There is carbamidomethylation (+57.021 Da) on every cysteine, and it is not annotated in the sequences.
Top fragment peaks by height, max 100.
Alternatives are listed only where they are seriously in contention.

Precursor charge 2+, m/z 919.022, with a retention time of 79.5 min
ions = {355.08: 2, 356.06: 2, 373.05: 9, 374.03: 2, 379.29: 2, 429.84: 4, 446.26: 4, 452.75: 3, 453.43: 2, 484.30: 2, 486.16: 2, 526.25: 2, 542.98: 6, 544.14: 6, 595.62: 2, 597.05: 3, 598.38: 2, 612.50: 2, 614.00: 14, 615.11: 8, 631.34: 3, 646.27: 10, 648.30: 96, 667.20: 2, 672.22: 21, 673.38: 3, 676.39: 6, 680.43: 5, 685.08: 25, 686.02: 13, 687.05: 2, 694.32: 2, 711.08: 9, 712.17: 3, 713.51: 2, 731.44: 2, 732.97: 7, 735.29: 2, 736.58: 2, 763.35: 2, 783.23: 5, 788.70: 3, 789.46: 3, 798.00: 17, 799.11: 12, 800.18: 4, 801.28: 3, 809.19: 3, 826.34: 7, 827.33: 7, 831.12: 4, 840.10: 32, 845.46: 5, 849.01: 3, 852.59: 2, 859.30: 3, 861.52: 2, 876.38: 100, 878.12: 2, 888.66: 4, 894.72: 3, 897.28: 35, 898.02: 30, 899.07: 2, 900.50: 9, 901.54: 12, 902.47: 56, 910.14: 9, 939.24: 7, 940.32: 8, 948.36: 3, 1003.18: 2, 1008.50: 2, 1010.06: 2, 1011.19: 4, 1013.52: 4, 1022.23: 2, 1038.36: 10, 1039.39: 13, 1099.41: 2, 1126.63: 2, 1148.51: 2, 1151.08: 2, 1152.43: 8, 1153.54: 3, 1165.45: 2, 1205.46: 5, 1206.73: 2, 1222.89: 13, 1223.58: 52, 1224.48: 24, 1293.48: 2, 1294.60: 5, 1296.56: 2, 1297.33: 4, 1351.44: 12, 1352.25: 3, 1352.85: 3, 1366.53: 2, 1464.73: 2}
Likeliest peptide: unassigned
Observed mass: 1836.029 Da

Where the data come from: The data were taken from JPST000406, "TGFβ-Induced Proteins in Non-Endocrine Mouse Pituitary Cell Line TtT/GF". The sample originates from Mus musculus. Recorded for this sample: strain: TtT/GF; material: cultured cells; silac mix: vehicle (light) and TGFβ (heavy); fraction: fraction 1. The peptides result from digestion with trypsin. Mass spectrometer: LTQ Orbitrap. Low-resolution MS/MS; allow 0.5 m/z on fragment masses.